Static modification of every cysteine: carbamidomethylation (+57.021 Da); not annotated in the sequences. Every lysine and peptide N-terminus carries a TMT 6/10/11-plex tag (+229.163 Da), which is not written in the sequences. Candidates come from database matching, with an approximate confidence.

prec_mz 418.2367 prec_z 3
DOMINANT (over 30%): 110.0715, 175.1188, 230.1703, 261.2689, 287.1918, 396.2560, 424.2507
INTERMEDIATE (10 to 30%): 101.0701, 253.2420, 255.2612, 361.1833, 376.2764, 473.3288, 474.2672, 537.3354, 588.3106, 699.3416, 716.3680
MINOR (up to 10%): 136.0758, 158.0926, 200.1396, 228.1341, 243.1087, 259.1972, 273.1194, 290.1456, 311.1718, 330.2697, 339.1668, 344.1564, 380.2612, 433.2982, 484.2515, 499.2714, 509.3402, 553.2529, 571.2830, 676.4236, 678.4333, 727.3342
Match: GHLQNIADR
Match confidence: almost certain
Runners-up: none in contention
Modified residues: only the fixed ones | Chemical formula: C50[13C]4H90N17[15N]O16 | Cleavages seen: 8 of 8 | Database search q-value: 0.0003 | Protein match: Dynein heavy chain, axonemal (MGAL_10B071738, A0A8B6E1I1) | Precursor neutral mass: 1251.688 Da | Residues whose order the peaks leave open: none
Labelled peaks: 101.07 immonium Q, 110.07 immonium H, 158.09 y(1)-NH3, 175.12 y(1), 200.14 internal NI-CO, 228.13 internal NI, 230.17 intact tag, 243.11 internal QN, 259.20 a(1), 273.12 y(2)-NH3, 287.19 b(1), 290.15 y(2), 344.16 y(3)-NH3, 361.18 y(3), 396.26 a(2), 424.25 b(2), 474.27 y(4), 509.34 a(3), 537.34 b(3), 571.28 y(5)-NH3, 588.31 y(5), 699.34 y(6)-NH3, 716.37 y(6)

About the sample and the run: Derived from Mytilus galloprovincialis. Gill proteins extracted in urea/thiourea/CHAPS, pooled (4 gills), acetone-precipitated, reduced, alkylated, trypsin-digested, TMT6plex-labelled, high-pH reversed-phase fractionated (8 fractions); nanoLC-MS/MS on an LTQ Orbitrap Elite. Experimental condition: run type: fraction series; material: gills; mixed conditions: control, solvent control (acetone) and TDCPP 10 µg/L at 7 and 28 days; extract: high pH reversed-phase peptide fraction; fraction: fraction 4. Proteins were proteolysed with trypsin. Instrument: LTQ Orbitrap Elite.